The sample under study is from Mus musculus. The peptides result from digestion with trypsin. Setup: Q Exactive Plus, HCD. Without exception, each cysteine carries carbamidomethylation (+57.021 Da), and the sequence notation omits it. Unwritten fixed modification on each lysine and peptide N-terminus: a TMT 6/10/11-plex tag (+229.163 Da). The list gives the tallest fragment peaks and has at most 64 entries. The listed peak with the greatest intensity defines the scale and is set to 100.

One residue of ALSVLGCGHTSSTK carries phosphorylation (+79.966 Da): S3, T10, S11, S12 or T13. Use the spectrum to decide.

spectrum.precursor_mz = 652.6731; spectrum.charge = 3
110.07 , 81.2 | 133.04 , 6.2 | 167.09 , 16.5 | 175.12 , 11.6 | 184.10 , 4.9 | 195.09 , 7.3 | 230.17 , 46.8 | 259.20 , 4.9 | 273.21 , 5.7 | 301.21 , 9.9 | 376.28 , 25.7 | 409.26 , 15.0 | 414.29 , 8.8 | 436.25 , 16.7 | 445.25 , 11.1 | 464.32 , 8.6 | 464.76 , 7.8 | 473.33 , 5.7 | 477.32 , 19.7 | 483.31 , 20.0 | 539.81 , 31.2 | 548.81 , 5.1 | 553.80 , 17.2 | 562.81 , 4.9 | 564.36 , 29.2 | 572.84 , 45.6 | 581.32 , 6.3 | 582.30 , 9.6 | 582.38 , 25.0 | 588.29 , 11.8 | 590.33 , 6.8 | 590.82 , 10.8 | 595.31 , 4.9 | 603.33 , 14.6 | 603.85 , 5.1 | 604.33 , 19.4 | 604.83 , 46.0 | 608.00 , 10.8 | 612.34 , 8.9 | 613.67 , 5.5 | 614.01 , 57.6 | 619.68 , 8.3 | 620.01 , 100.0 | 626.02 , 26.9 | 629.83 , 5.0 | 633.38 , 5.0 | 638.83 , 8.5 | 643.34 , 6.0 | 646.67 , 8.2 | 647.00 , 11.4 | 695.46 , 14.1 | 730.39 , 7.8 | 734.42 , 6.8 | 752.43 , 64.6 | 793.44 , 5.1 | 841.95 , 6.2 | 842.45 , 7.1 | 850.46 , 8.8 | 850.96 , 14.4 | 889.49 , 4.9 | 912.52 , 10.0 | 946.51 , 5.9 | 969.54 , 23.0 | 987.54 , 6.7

It sits on S3: ALS[Phospho]VLGCGHTSSTK. The assignment to S3 agrees with y6++ at 445.25, y9++ at 582.30 and y5 at 752.43, while the assignment to T10 does not. ion(s): y6++ at 445.25, y9++ at 582.30 and y5 at 752.43 | fits: S3 | does not fit: S11. Ion evidence (y6++ at 445.25, y3 at 564.36 and y5 at 752.43) fits S3, not S12.

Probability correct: 99%
Labelled peaks: {"imm H": 110.07, "imm C(cam)": 133.04, "internal GH-CO": 167.09, "internal GH": 195.09, "tag ion": 230.17, "a1": 273.21, "b1": 301.21, "y1": 376.28, "b2": 414.29, "y6-H2O++": 436.25, "y6++": 445.25, "y7-H2O++": 464.76, "y2": 477.32, "b3-H3PO4": 483.31, "b9-H3PO4++": 553.80, "y3": 564.36, "y9++": 582.30, "b4-H3PO4": 582.38, "b10-H3PO4++": 604.33, "parent-H3PO4+++": 620.01, "y10-H2O++": 629.83, "y4-H2O": 633.38, "y10++": 638.83, "parent-H2O+++": 646.67, "parent-NH3+++": 647.00, "b5-H3PO4": 695.46, "y5-H2O": 734.42, "y5": 752.43, "b5": 793.44, "b6": 850.46, "y6": 889.49, "b7-H3PO4": 912.52, "y7": 946.51, "b8-H3PO4": 969.54}